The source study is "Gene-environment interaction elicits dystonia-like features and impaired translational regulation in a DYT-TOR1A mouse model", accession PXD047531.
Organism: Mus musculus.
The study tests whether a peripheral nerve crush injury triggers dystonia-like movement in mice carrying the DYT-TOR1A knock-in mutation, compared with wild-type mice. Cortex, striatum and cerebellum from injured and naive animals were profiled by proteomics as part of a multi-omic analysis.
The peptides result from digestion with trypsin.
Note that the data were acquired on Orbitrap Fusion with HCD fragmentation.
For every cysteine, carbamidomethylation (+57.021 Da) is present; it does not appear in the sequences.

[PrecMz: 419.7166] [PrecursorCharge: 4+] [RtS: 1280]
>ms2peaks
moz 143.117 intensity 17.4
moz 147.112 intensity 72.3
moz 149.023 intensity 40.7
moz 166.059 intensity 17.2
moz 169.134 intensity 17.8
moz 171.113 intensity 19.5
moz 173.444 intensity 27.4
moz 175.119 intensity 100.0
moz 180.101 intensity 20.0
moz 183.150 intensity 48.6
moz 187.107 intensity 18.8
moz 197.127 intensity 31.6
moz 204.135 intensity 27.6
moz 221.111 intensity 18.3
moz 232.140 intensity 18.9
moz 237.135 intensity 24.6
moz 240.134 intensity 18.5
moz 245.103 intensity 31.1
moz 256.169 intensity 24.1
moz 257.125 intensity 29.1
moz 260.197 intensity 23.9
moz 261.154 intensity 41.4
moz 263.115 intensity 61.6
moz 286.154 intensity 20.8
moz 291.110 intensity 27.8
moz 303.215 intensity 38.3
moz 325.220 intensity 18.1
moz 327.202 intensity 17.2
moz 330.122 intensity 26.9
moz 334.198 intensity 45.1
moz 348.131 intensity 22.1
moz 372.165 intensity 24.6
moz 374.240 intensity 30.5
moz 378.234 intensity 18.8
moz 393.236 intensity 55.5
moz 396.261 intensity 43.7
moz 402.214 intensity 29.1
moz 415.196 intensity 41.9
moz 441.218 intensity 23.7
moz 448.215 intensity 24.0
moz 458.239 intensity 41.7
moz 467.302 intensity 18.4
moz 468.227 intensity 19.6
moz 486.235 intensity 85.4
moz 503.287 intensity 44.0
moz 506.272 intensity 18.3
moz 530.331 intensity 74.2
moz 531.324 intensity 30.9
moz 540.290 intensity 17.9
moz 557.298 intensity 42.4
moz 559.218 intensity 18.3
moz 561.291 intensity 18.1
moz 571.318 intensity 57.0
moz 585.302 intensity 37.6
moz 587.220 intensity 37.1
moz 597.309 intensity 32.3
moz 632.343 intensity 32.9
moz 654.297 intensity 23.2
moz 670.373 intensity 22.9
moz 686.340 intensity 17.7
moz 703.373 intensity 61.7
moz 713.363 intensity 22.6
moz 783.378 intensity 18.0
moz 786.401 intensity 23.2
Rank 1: EREAVQLM[Oxidation]AEAEKR, 0.99
Mods: oxidation on M8 | Elemental formula: C68H118N22O25S | Calculated monoisotopic mass: 1674.8359 Da | Precursor mass error: +0.8 ppm | Backbone bonds with an ion: 10 of 13 | Organism: Mus musculus | Neutral mass: 1674.837 Da | Residues the ladder does not order: E1-R2, L7-M8, A11-E12
Interpreted peaks: y1 (175.119) | b2 (286.154) | y2 (303.215) | b3 (415.196) | a4 (458.239) | b4-H2O (468.227) | b4 (486.235) | y4 (503.287) | b5 (585.302) | y5 (632.343) | y6-NH3 (686.340) | y6 (703.373) | b6 (713.363)